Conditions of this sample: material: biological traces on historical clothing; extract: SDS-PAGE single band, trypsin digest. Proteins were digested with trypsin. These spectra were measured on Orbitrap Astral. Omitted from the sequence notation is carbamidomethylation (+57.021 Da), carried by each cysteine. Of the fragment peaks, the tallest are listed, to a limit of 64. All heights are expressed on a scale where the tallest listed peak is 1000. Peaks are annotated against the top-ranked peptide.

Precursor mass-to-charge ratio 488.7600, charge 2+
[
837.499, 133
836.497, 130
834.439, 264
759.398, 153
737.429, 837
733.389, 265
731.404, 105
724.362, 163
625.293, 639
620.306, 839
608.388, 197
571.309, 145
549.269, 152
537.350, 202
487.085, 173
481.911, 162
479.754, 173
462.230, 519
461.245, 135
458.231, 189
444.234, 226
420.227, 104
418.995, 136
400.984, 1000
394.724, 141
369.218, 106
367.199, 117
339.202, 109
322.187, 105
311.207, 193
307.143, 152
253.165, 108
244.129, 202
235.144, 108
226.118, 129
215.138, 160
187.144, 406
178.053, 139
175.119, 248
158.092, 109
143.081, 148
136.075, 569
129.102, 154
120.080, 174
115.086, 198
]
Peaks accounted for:
115.09 → a(2)
129.10 → y(1)-H2O
143.08 → b(2)
226.12 → b(3)-H2O
244.13 → b(3)
307.14 → y(2)
339.20 → b(4)-H2O
367.20 → y(6)++
420.23 → y(3)
444.23 → y(8)-H2O++
479.75 → p-H2O++
549.27 → y(4)
620.31 → y(5)
733.39 → y(6)
834.44 → y(7)
Assignment: AATIAELCK (confidence 99%)
Chemical formula: C41H73N11O14S; Theoretical neutral mass: 975.5059 Da; Explained intensity: 30%; Bonds covered: 6 of 8; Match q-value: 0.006; Order taken from the database: C8-K9